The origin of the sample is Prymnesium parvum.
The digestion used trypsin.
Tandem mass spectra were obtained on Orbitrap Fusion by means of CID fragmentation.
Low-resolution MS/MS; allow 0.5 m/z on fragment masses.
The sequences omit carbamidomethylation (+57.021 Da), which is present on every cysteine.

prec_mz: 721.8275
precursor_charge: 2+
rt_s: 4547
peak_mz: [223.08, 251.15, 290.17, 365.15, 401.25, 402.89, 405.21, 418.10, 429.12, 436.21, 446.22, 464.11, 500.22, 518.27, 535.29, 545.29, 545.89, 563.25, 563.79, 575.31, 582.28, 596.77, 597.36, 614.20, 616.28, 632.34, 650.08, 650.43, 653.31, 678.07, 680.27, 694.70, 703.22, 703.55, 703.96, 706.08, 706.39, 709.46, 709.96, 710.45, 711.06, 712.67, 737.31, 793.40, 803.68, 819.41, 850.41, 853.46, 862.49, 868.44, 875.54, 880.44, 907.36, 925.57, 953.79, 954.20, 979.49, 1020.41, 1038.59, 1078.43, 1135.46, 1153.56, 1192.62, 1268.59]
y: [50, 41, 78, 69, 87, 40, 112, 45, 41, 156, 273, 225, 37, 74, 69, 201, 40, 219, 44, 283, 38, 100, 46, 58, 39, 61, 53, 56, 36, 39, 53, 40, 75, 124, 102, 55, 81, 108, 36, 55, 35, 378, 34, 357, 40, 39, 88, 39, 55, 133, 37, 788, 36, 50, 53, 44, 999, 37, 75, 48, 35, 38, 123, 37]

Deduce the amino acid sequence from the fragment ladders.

The 2+ precursor at m/z 721.8275 corresponds to a neutral mass of 1441.640 Da.

y series, read from the C-terminus, starting from water plus a proton (19.018):
y 405.21: +386.19 = an unresolved gap
y 518.27: +113.06 = L/I
y 575.31: +57.04 = G
y 706.39: +131.08 = M
y 793.40: +87.01 = S
y 880.44: +87.04 = S
y 979.49: +99.05 = V
y 1192.62: +213.13 = maybe G + R, or N + V; order not shown
Final y -> MH+: 250.03 = maybe H + L/I, or S + Y; order not shown

Take a proton (1.007) as the start and read the b series from the N-terminus:
b2 251.15: +250.14 = maybe H + L/I, or S + Y; order not shown
b 365.15: +114.00 = possibly N, or G + G
b 464.11: +98.96 = V
b 563.25: +99.14 = V
b 650.43: +87.18 = S
b 737.31: +86.88 = S
b 868.44: +131.13 = M
b 925.57: +57.13 = G
b 1038.59: +113.02 = L/I
b 1153.56: +114.97 = D
b 1268.59: +115.03 = D
Between the last b ion and the whole peptide (MH+ - H2O): 156.05 = R

Together the steps give <250.14><114.00>VVSSMGLDDR, with each open stretch written as its mass. Leu and Ile weigh the same, so both are written L.

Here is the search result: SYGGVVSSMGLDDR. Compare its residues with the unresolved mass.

SY accounts for the 250.14 gap (calc. 250.095).
GG accounts for the 114.00 gap (calc. 114.043).
The whole peptide comes to 1441.651 Da, against 1441.640 measured.

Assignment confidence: 99%
Fragment annotation:
| m/z | ion |
|---|---|
| 979.49 | y9 |
| 880.44 | y8 |
| 712.67 | parent-H2O 2+ |
| 793.40 | y7 |
| 575.31 | y5 |
| 446.22 | b5-H2O |
| 464.11 | b5 |
| 563.25 | b6 |
| 545.29 | b6-H2O |
| 436.21 | a5 |
| 868.44 | b9 |
| 1192.62 | y12 |
| 405.21 | y3 |
| 709.46 | a8 |
| 596.77 | y12 2+ |
| 850.41 | b9-H2O |
| 706.39 | y6 |
| 1038.59 | b11 |
| 518.27 | y4 |
| 365.15 | b4 |
| 535.29 | a6 |
| 632.34 | b7-H2O |
| 650.43 | b7 |
| 862.49 | y8-H2O |
| 223.08 | a2 |
| 925.57 | b10 |
| 251.15 | b2 |
| 1153.56 | b12 |
| 1268.59 | b13 |
| 500.22 | y4-H2O |
| 907.36 | b10-H2O |
| 737.31 | b8 |